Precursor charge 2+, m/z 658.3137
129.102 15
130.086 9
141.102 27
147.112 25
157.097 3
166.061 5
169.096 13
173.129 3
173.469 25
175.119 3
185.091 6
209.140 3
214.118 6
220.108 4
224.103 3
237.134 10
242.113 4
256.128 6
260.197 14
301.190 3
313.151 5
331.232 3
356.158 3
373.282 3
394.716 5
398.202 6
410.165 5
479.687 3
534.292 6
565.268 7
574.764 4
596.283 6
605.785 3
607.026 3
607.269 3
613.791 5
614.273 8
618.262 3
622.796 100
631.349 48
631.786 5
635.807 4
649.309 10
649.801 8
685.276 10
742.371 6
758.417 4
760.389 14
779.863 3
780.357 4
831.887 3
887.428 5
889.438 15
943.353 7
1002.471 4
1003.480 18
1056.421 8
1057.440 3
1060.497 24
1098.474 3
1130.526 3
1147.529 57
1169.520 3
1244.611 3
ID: APSGNEEPC(+58.01)LLK - 0.99
PTMs: carboxymethylation on C9; Molecular formula: C55H90N14O21S; Cleavages seen: 11 of 11; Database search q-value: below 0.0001; Neutral mass: 1314.613 Da
Annotation: 129.102 = y1-H2O | 130.086 = y1-NH3 | 141.102 = a2 | 147.112 = y1 | 157.097 = int. PS-CO | 169.096 = b2 | 185.091 = int. PS | 224.103 = int. PSG-H2O | 242.113 = int. PSG | 256.128 = b3 | 260.197 = y2 | 313.151 = b4 | 356.158 = int. PSGN | 373.282 = y3 | 410.165 = b5-NH3 | 534.292 = y4 | 565.268 = y10-H2O^2 | 613.791 = y11-H2O^2 | 614.273 = y11-NH3^2 | 622.796 = y11^2 | 631.349 = y5 | 649.309 = precursor-H2O^2 | 649.801 = precursor-NH3^2 | 685.276 = b7 | 742.371 = y6-H2O | 760.389 = y6 | 889.438 = y7 | 943.353 = b9 | 1003.480 = y8 | 1056.421 = b10 | 1060.497 = y9 | 1147.529 = y10 | 1169.520 = b11

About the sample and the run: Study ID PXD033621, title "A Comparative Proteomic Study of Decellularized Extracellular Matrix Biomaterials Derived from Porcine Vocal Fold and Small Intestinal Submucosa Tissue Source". The sample analysed here came from Sus scrofa. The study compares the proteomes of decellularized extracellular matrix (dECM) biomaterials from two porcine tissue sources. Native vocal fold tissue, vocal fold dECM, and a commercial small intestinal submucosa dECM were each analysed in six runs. Recorded for this sample: material: vocal fold; treatment: native (not decellularized). Proteolytic enzyme: trypsin. The mass spectrometer used for acquisition was Orbitrap Fusion.